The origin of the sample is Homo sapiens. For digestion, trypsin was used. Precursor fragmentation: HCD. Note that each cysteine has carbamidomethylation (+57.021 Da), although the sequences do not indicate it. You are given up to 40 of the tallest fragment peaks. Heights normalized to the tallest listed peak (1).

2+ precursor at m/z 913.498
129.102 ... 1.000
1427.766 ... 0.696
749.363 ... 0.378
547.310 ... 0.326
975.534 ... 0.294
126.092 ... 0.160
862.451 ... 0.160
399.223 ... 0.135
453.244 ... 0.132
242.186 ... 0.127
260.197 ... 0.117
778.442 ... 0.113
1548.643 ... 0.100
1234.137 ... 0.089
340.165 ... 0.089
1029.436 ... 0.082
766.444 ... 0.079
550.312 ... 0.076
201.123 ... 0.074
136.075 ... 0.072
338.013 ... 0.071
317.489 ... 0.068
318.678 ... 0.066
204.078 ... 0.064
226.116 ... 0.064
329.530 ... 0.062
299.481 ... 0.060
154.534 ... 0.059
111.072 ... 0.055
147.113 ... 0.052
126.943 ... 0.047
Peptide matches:
- [+42.0106]-DLKPQNLLISDTGELK (0.99)
Modified residues: acetylation on the N-terminus | Elemental formula: C80H136N20O28 | Cleavages seen: 8 of 15 | Source protein: Cyclin-dependent kinase 14 (CDK14, O94921) | Position in protein: 256-271 | Measured neutral mass: 1824.981 Da | Stretches of unproven order: D1-L2, P4-L7, S10-D11, T12-E14
Ion assignments: 129.102 = y1-H2O | 1427.766 = y13 | 749.363 = y7 | 547.310 = y5 | 975.534 = y9 | 862.451 = y8 | 399.223 = b3 | 453.244 = internal PQNL | 242.186 = y2-H2O | 260.197 = y2 | 778.442 = y14++ | 201.123 = internal IS | 147.113 = y1